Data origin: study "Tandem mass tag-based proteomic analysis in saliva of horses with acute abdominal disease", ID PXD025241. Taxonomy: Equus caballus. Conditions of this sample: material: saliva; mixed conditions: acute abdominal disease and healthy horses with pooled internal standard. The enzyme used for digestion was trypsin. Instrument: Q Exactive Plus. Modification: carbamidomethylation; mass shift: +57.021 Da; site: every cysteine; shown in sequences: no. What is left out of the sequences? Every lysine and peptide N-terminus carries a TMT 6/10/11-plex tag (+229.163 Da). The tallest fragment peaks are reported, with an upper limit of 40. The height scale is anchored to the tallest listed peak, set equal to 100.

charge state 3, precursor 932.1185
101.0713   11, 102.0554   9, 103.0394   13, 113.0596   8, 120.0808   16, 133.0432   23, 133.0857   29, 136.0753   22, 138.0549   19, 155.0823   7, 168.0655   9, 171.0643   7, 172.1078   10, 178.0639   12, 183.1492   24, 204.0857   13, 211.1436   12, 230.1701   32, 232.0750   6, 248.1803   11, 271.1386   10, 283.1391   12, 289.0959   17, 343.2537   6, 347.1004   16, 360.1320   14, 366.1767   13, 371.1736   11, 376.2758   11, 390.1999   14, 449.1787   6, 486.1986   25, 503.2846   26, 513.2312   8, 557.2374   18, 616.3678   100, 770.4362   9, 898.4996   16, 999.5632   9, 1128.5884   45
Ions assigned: immonium Q at 101.07 | immonium E at 102.06 | immonium C(cam) at 133.04 | immonium Y at 136.08 | cleaved tag at 230.17 | y3-H2O at 271.14 | internal PGQ at 283.14 | internal CDA at 347.10 | internal ACQ at 360.13 | internal PLC at 371.17 | b1 at 390.20 | y4 at 449.18 | internal PLCD at 486.20 | b2 at 503.28 | internal PGQTE at 513.23 | internal PLCDA at 557.24 | b3 at 616.37 | b5 at 770.44 | b6 at 898.50 | b8 at 1128.59
Top hit: CLLPGQTEPLCDALATYAAACQAA
Estimated probability: 90%
Mods: only the fixed ones
Chemical formula: C116[13C]4H193N30[15N]O39S3
Error: -0.1 ppm
Share of listed intensity explained: 63%
Bond coverage: 7 of 23
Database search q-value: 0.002
Protein's organism: Equus caballus
Cleavage: one end was not made by the enzyme